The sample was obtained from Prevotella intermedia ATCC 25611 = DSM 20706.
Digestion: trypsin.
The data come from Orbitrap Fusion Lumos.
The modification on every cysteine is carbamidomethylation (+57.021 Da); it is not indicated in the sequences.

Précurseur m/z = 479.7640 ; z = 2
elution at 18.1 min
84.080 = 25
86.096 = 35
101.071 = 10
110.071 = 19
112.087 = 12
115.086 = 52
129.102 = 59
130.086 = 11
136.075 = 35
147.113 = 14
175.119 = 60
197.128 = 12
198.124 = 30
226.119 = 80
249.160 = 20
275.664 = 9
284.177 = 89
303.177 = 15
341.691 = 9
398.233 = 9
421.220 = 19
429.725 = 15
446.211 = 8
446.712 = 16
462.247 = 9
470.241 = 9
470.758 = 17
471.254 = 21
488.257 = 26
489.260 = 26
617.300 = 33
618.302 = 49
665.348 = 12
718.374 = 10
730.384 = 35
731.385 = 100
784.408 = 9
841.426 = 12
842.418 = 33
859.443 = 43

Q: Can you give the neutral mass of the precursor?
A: Result 957.513 Da; calc: (m/z − 1.00728) × 2.

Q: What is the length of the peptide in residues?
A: A total of 7 residues.

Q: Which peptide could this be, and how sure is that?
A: YLDHVRR (firm)

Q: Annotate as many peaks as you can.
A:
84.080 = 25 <?>
86.096 = 35 <imm L/I>
101.071 = 10 <?>
110.071 = 19 <imm H>
112.087 = 12 <imm R-NH3>
115.086 = 52 <?>
129.102 = 59 <?>
130.086 = 11 <?>
136.075 = 35 <imm Y>
147.113 = 14 <?>
175.119 = 60 <y1>
197.128 = 12 <?>
198.124 = 30 <?>
226.119 = 80 <?>
249.160 = 20 <a2>
275.664 = 9 <y4-NH3++>
284.177 = 89 <y4++>
303.177 = 15 <?>
341.691 = 9 <y5++>
398.233 = 9 <y6++>
421.220 = 19 <?>
429.725 = 15 <?>
446.211 = 8 <?>
446.712 = 16 <?>
462.247 = 9 <?>
470.241 = 9 <?>
470.758 = 17 <prec-H2O++>
471.254 = 21 <prec-NH3++>
488.257 = 26 <?>
489.260 = 26 <?>
617.300 = 33 <?>
618.302 = 49 <?>
665.348 = 12 <y5-NH3>
718.374 = 10 <?>
730.384 = 35 <?>
731.385 = 100 <?>
784.408 = 9 <b6>
841.426 = 12 <?>
842.418 = 33 <?>
859.443 = 43 <?>

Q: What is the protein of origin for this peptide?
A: Phosphoribosylformylglycinamidine synthase (purL, A0A2G8IAN7), residues 512 to 518.

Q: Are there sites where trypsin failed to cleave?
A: After R6; 1 in total.